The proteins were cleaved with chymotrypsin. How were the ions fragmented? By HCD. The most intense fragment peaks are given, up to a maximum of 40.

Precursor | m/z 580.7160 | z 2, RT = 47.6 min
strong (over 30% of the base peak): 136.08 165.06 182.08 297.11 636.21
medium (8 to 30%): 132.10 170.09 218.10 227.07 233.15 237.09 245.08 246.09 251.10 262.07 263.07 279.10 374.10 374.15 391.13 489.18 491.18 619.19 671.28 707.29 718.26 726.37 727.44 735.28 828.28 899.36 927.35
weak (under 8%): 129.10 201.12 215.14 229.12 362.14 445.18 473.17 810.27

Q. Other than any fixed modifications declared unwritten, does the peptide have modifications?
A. Yes, it carries oxidation on M5.

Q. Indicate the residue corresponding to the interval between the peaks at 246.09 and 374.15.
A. A residue mass of 128.06, that of glutamine (Q), matches the observed gap of 128.06.

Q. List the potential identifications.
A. NMQDM[+15.9949]VEDY (99%)

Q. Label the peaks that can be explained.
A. y1 182.08 | y2 297.11 | Imm-Y 136.08 | b5 636.21 | b4 489.18 | b6 735.28 | y2-18 279.10 | b5-17 619.19 | a2 218.10 | int. ED-18 227.07 | b3 374.15 | int. DM[+15.9949] 263.07 | b6-17 718.26 | int. ED 245.08 | b2 246.09 | int. QDM[+15.9949] 391.13 | b6-64 671.28 | int. DM[+15.9949]VE 491.18 | a6 707.29 | int. DM[+15.9949]V 362.14 | int. VE 229.12 | int. VE-28 201.12

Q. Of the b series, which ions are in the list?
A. b2, b3, b4, b5 and b6.